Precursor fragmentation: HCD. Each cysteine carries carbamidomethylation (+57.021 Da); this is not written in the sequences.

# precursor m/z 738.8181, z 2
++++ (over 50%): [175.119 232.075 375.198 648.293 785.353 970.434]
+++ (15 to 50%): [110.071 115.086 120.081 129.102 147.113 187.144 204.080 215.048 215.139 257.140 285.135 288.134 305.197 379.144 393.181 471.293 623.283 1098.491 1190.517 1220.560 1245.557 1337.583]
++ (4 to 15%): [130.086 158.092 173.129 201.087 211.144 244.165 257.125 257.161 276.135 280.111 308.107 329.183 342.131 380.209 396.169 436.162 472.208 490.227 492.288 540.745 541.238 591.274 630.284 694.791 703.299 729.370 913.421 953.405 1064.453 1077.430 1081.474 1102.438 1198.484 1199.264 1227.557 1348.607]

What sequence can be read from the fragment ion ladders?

Converting the precursor at m/z 738.8181 (2+) to neutral mass gives 1475.622 Da.

y ladder from the C-terminus, baseline water + proton = 19.018:
y1 175.119: +156.101 = R
y3 375.198: +200.079 = possibly A + E (order not shown)
y4 490.227: +115.029 = D
y5 591.274: +101.047 = T
y6 648.293: +57.019 = G
y7 785.353: +137.060 = H
y8 913.421: +128.068 = Q
y9 970.434: +57.013 = G
y10 1098.491: +128.057 = Q
y11 1245.557: +147.066 = F
From the last y ion up to MH+: 231.07 = possibly A + C(+57.02) (order not shown)

b ladder as read from the N-terminus, with a proton (1.007) as the base:
b2 232.075: +231.068 = possibly A + C(+57.02) (order not shown)
b3 379.144: +147.069 = F
b? 1102.438: +723.294 = an open gap
Remaining mass between the last b ion and MH+ - H2O: 356.18 = an open gap

So far the sequence reads {231.068}FQGQHGTD{200.079}R, with masses in place of the unread parts.

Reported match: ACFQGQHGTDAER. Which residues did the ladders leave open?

AC[+57.0215] weighs 231.068, for the gap of 231.068.
AE weighs 200.080, for the gap of 200.079.
Its calculated mass is 1475.621 Da, and the precursor gives 1475.622.

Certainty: secure, 99%
Fragment ions:
175.119: y1 +R
375.198: y3 +AE
490.227: y4 +D
591.274: y5 +T
648.293: y6 +G
785.353: y7 +H
393.181: y7^2+
913.421: y8 +Q
970.434: y9 +G
1098.491: y10 +Q
1245.557: y11 +F
623.283: y11^2+
703.299: y12^2+ +C
232.075: b2 +AC
379.144: b3 +F
1102.438: b10
158.092: y1-NH3
630.284: y6-H2O
953.405: y9-NH3
1081.474: y10-NH3
540.745: y10-H2O^2+
541.238: y10-NH3^2+
1227.557: y11-H2O
694.791: y12-NH3^2+
204.080: a2
201.087: int. AE
276.135: int. FQ
280.111: int. CF-CO
308.107: int. CF
436.162: int. CFQ
110.071: H immonium
120.081: F immonium